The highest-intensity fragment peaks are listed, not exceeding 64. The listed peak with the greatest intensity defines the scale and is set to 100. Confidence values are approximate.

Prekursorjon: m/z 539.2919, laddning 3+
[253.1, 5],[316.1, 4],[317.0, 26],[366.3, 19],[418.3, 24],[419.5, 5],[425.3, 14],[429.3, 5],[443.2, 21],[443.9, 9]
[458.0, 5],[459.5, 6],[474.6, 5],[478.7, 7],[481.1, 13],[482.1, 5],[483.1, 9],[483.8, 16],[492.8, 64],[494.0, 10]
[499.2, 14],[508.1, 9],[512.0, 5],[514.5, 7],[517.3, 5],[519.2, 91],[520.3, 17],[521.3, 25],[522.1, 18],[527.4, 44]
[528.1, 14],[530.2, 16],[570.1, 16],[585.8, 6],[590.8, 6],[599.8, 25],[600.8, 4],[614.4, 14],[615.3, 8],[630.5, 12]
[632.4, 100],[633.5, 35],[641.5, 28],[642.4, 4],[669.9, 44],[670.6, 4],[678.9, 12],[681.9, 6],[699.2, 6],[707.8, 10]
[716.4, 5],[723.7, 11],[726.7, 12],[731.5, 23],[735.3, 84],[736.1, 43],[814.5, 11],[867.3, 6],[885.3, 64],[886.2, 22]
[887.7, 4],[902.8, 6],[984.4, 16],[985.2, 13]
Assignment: LADQAAEDAVLTTGIK
Confidence: 99%
Lower-ranked matches: n/a
Modified residues: none
Formula: C69H118N18O26
Monoisotopic mass: 1614.8465 Da
Explained intensity: 70%
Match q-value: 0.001
Observed mass: 1614.854 Da
Annotation:
[253.1, 5] <unknown>,[316.1, 4] <unknown>,[317.0, 26] <y3+>,[366.3, 19] <y7++>,[418.3, 24] <y4+>,[419.5, 5] <y4+ iso1>,[425.3, 14] <unknown>,[429.3, 5] <unknown>,[443.2, 21] <b9++>,[443.9, 9] <unknown>
[458.0, 5] <unknown>,[459.5, 6] <y9++>,[474.6, 5] <unknown>,[478.7, 7] <unknown>,[481.1, 13] <b5-H2O+>,[482.1, 5] <unknown>,[483.1, 9] <unknown>,[483.8, 16] <b10-H2O++>,[492.8, 64] <b10++>,[494.0, 10] <unknown>
[499.2, 14] <b5+>,[508.1, 9] <unknown>,[512.0, 5] <unknown>,[514.5, 7] <unknown>,[517.3, 5] <unknown>,[519.2, 91] <y5+>,[520.3, 17] <y5+ iso1>,[521.3, 25] <unknown>,[522.1, 18] <unknown>,[527.4, 44] <unknown>
[528.1, 14] <unknown>,[530.2, 16] <unknown>,[570.1, 16] <b6+>,[585.8, 6] <y12-H2O++>,[590.8, 6] <b12-H2O++>,[599.8, 25] <b12++>,[600.8, 4] <unknown>,[614.4, 14] <unknown>,[615.3, 8] <unknown>,[630.5, 12] <unknown>
[632.4, 100] <y6+>,[633.5, 35] <y6+ iso1>,[641.5, 28] <b13-H2O++>,[642.4, 4] <unknown>,[669.9, 44] <b14-H2O++>,[670.6, 4] <unknown>,[678.9, 12] <b14++>,[681.9, 6] <unknown>,[699.2, 6] <b7+>,[707.8, 10] <unknown>
[716.4, 5] <y14++>,[723.7, 11] <unknown>,[726.7, 12] <unknown>,[731.5, 23] <y7+>,[735.3, 84] <b15++>,[736.1, 43] <unknown>,[814.5, 11] <b8+>,[867.3, 6] <b9-H2O+>,[885.3, 64] <b9+>,[886.2, 22] <b9+ iso1>
[887.7, 4] <unknown>,[902.8, 6] <unknown>,[984.4, 16] <b10+>,[985.2, 13] <b10+ iso1>

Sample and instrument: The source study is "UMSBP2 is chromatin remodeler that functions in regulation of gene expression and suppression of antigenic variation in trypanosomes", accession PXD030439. The specimen is from Trypanosoma brucei. The sample: material: cell lysate; treatment: affinity pull-down with TbUMSBP2 bait; extract: high-salt eluate, SDS-PAGE gel band, tryptic digest. The digesting enzyme was trypsin. The peptide ions were fragmented by CID; the mass spectrometer was LTQ Orbitrap. The fragment scans are low resolution (about ±0.5 m/z).